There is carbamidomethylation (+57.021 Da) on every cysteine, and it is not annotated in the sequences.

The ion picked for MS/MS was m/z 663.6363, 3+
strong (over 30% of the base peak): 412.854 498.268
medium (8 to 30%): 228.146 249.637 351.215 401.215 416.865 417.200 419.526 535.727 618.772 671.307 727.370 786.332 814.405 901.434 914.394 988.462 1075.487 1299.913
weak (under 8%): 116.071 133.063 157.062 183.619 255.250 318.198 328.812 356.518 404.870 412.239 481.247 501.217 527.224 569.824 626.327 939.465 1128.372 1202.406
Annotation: 401.22: y3 +PRE, 498.27: y4 +P, 249.64: y4++, 626.33: y5 +Q, 727.37: y6 +T, 814.41: y7 +S, 901.43: y8 +S, 988.46: y9 +S, 1075.49: y10 +S, 228.15: b2 +RA, 671.31: b7, 786.33: b8 +D, 914.39: b9 +Q, 501.22: b10++ +S, 481.25: b5-H2O, 535.73: b11-H2O++, 351.22: int PPR
Possible peptides: {"RAPSSGDDQSSSSTQPPRE": "firm"}
Mods: none
Intensity explained: 57%
From protein: Chromatin remodeling regulator CECR2 (CECR2, Q9BXF3)
Location: 602-620
Protein's organism: Homo sapiens
Order taken from the database: R1-A2, P3-D7, P17-E19

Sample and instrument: Sample organism: Homo sapiens. Sample details: material: cultured cells; method: SILAC triplex (light, medium, heavy), Q Exactive HCD DDA; mixed cell types: embryonic stem cells, embryonic stem cell-derived MSC, bone marrow-derived MSC; extract: chromatin-bound protein fraction; fraction: 2. The fragments were produced by HCD.